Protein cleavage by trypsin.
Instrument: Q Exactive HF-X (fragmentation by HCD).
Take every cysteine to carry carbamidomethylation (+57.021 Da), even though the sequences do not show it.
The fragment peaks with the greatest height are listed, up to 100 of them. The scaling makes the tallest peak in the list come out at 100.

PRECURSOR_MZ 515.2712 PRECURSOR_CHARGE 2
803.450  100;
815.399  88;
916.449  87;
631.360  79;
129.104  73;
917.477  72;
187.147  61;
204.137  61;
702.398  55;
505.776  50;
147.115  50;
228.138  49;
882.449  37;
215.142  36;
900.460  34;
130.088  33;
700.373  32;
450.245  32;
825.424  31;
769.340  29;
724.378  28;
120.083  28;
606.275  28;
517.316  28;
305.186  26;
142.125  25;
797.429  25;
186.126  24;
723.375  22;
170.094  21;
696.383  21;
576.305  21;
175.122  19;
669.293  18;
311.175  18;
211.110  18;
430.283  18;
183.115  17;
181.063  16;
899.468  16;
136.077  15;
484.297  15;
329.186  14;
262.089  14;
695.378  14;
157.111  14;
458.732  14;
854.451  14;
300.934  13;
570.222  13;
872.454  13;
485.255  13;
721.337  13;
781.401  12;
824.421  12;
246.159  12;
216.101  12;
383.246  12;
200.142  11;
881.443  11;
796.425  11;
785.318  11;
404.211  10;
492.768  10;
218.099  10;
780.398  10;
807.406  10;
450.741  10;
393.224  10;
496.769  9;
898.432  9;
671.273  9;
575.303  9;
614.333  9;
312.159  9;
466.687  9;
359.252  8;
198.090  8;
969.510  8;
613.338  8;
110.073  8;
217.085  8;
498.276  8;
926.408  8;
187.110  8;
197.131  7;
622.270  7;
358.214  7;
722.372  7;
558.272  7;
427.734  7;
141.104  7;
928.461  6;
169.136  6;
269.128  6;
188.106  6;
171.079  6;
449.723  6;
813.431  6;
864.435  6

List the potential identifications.
- ITDSETHVK | 99%

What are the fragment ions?
110.073 (H immonium) | 129.104 (y1-18) | 130.088 (y1-17) | 147.115 (y1) | 187.147 (a2) | 197.131 (b2-18) | 215.142 (b2) | 312.159 (b3-18) | 383.246 (y3) | 449.723 (y8-18^2+) | 458.732 (y8^2+) | 484.297 (y4) | 613.338 (y5) | 700.373 (y6) | 815.399 (y7) | 898.432 (y8-18) | 916.449 (y8)

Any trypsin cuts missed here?
Zero.

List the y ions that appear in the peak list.
y1, y3, y4, y5, y6, y7 and y8.